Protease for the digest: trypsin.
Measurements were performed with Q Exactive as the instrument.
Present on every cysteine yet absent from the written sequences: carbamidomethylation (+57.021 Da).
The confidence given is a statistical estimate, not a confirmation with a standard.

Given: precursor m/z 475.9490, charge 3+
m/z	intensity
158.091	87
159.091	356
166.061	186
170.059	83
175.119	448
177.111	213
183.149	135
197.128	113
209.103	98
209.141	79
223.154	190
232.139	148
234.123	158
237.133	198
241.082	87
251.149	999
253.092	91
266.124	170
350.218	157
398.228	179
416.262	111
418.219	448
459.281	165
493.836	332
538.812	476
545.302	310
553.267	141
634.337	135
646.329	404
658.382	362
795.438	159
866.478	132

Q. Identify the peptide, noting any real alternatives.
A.
- LHVPIAHIEAGLR, probability 0.99

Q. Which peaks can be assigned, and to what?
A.
158.091,y(1)-NH3
175.119,y(1)
197.128,internal VP
209.103,internal AH
209.141,internal HV-CO
223.154,a(2)
237.133,internal HV
251.149,b(2)
350.218,b(3)
398.228,y(7)^2+
416.262,y(4)
538.812,y(10)^2+
545.302,y(5)
658.382,y(6)
795.438,y(7)
866.478,y(8)
Likely interfering peptide: AGHISSVQEVWGR, charge 3, m/z 475.91; its peaks: y(2) 232.139, b(3) 266.124, y(3) 418.219, b(6) 553.267, y(5) 646.329